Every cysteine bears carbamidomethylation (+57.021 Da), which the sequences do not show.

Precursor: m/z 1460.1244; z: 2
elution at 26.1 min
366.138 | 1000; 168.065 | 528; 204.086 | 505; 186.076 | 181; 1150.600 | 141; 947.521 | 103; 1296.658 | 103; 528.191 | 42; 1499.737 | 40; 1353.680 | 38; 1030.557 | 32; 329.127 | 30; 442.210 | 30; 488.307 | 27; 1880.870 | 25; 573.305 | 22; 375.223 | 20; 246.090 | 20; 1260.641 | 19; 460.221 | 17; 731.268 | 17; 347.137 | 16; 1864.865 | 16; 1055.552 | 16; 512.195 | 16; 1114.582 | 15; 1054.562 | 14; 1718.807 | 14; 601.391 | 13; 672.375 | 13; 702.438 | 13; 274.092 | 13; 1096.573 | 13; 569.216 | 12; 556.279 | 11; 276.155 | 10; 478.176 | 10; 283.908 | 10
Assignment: N[Glycan:HexNAc5Hex5Fuc1]MTLLVEK - 90%
Mods: an N-glycan of composition HexNAc5Hex5Fuc1 on N1
Calculated mass: 2918.2346 Da
Intensity explained: 93%
Bond coverage: 5 of 7
Measured neutral mass: 2918.234 Da
Peak identities: {"366.138": "ox HexHexNAc", "168.065": "ox HexNAc-2H2O", "204.086": "ox HexNAc", "186.076": "ox HexNAc-H2O", "1150.600": "Y1", "947.521": "Y0", "1296.658": "Y1+Fuc", "528.191": "ox Hex2HexNAc", "1499.737": "Y2+Fuc", "1353.680": "Y2", "329.127": "b3-H2O", "442.210": "b4-H2O", "488.307": "y4", "573.305": "b5", "375.223": "y3", "246.090": "b2", "460.221": "b4", "347.137": "b3", "512.195": "ox HexHexNAcFuc", "601.391": "y5", "672.375": "b6", "702.438": "y6", "556.279": "b5-NH3", "276.155": "y2"}

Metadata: Digestion of the proteins employed trypsin. Fragmentation = HCD.